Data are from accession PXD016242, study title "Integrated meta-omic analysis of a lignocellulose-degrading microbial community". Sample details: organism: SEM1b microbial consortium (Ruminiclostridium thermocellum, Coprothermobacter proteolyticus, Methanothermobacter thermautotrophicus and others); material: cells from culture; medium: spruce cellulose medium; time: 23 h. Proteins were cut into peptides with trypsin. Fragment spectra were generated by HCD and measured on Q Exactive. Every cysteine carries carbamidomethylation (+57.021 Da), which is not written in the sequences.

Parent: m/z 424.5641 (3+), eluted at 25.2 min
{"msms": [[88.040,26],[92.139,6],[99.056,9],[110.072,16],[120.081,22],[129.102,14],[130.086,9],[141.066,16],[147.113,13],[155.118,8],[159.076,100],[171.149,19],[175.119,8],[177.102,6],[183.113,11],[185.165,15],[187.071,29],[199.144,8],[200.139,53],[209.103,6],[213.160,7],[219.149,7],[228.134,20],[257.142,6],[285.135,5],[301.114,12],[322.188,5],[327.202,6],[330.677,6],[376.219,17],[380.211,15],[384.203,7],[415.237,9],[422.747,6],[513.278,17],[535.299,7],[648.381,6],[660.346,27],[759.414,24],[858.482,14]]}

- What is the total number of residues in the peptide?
  Residues: 12.

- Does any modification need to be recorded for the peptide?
  The answer is no.

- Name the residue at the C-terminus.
  The residue is lysine (K).

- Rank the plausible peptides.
  DANIVVFHAGTK
Assignment confidence: 99%
Other contenders: none

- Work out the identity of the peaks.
  159.08 -> a2, 200.14 -> internal-NI-CO, 187.07 -> b2, 660.35 -> y6, 88.04 -> a1, 120.08 -> imm(F), 228.13 -> internal-NI, 171.15 -> internal-VV-CO, 513.28 -> y5, 376.22 -> y4, 110.07 -> imm(H), 185.17 -> internal-IV-CO, 380.21 -> y7++, 129.10 -> y1-H2O, 858.48 -> y8, 147.11 -> y1, 301.11 -> b3, 130.09 -> y1-NH3, 199.14 -> internal-VV, 384.20 -> internal-VFH, 213.16 -> internal-IV, 330.68 -> y6++, 209.10 -> internal-HA, 257.14 -> y5++, 327.20 -> internal-NIV, 285.14 -> internal-FH

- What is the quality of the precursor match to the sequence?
  theoretical_mz=424.5629; error=+2.7 ppm.

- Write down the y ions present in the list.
  y1, y4, y5, y6, y7 and y8.